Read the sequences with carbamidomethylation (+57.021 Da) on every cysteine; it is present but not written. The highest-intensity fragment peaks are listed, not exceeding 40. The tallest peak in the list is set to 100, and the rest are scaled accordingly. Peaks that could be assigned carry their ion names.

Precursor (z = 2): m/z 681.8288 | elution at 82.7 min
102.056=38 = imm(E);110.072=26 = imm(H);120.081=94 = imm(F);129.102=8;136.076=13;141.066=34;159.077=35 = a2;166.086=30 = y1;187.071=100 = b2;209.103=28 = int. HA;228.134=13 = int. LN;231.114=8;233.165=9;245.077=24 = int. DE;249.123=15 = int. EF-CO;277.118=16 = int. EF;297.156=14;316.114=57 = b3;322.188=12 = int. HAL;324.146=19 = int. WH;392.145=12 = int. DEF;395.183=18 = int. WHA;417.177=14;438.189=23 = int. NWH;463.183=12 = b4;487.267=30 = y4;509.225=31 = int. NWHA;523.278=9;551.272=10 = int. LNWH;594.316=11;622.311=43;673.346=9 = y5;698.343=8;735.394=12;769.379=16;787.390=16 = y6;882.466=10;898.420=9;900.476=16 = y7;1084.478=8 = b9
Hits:
#1 ADEFLNWHALF [0.99]
Molecular formula: C66H87N15O17
Monoisotopic mass: 1361.6404 Da
Precursor mass error: +1.9 ppm
Intensity explained: 76%
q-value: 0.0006
Order not shown by the fragments: A1-D2, H8-A9

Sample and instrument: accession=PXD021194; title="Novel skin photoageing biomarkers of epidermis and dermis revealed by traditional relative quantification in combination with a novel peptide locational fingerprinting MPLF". The material is from Homo sapiens. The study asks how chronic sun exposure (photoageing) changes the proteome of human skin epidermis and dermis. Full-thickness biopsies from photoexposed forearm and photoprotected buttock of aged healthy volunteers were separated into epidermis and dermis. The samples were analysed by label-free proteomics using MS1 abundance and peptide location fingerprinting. Recorded for this sample: material: skin epidermis. Digestion of the proteins employed trypsin. Setup: Q Exactive, HCD.